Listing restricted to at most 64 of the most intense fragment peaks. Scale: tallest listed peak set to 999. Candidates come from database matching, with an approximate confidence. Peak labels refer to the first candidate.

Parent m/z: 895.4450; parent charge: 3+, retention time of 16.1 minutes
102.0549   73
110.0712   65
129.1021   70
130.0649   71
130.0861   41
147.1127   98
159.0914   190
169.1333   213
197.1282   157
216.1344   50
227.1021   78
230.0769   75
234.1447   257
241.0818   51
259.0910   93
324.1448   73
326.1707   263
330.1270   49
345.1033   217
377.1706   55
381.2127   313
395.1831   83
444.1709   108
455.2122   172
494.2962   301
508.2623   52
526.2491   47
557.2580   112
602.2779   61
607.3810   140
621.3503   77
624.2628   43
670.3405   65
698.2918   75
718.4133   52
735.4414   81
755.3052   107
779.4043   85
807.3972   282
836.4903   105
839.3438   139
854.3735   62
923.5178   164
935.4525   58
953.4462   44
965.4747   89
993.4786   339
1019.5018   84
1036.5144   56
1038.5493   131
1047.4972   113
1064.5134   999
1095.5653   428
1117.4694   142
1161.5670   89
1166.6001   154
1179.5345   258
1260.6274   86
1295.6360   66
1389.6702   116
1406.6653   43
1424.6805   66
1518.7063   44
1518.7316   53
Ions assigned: y1 = 147.1127, y2 = 234.1447, y3 = 381.2127, y4 = 494.2962, y5 = 607.3810, y6 = 735.4414, y7 = 836.4903, y8 = 923.5178, y9 = 1038.5493, y10 = 1095.5653, y11 = 1166.6001, y12 = 1295.6360, y13 = 1424.6805, b2 = 230.0769, b3 = 345.1033, b4 = 444.1709, b5 = 557.2580, b6 = 670.3405, b7 = 807.3972, b8 = 993.4786, b9 = 1064.5134, b10 = 1161.5670, b11 = 1260.6274, b12 = 1389.6702, b13 = 1518.7316, y1-H2O = 129.1021, y1-NH3 = 130.0861, y2-H2O = 216.1344, y6-NH3 = 718.4133, y13-H2O = 1406.6653, b9-NH3 = 1047.4972, a7 = 779.4043, a9 = 1036.5144, int PV-CO = 169.1333, int PV = 197.1282, int EE-H2O = 241.0818, int EE = 259.0910, int HW = 324.1448, int PVE = 326.1707, int EEA = 330.1270, int HWA = 395.1831, int PVEE = 455.2122, int LHWA = 508.2623, int PVEEA = 526.2491, imm. E = 102.0549, imm. H = 110.0712, imm. W = 159.0914
Likeliest peptide: DNDVLLHWAPVEEAGDSTQILFSK
Certainty: secure
Other contenders: nothing close
Mods: none
Theoretical neutral mass: 2683.3130 Da
Backbone bonds with an ion: 22 of 23
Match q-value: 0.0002
Neutral mass: 2683.313 Da

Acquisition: Proteolysis was carried out with trypsin. Measurements were performed with Orbitrap Fusion Lumos as the instrument.